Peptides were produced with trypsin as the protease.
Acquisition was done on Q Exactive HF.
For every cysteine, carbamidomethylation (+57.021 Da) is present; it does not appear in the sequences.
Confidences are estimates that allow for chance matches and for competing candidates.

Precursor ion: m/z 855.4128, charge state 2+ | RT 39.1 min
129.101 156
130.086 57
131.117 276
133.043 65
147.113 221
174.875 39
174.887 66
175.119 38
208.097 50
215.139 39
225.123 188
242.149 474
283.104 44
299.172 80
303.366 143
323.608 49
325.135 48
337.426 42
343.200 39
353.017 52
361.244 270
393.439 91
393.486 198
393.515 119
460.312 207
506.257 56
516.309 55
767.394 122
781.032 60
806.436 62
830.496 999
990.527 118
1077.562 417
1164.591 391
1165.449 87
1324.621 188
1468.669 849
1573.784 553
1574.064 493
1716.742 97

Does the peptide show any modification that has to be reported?
The answer is no.

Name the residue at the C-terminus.
It is lysine (K).

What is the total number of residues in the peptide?
16 residues in total.

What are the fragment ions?
y1 +K 147.113
y3 +TL 361.244
y4 +V 460.312
y8 830.496
y9 +C 990.527
y10 +S 1077.562
y11 +S 1164.591
y12 +C 1324.621
y14 +GS 1468.669
b2 +LQ 242.149
b3 +G 299.172
y1-18 129.101
y1-17 130.086
b2-17 225.123
int TL 215.139
C(cam) immonium 133.043

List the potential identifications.
LQGSCSSCPSSVVTLK (0.99)

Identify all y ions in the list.
y1, y3, y4, y8, y9, y10, y11, y12 and y14.

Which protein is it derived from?
NFU1 iron-sulfur cluster scaffold homolog, mitochondrial (A0A3Q0KTK2), residues 171 to 186.

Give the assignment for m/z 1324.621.
The m/z 1324.621 peak is y12, meaning the last 12 residues (CSSCPSSVVTLK), charge 1+.

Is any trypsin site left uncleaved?
No site was missed.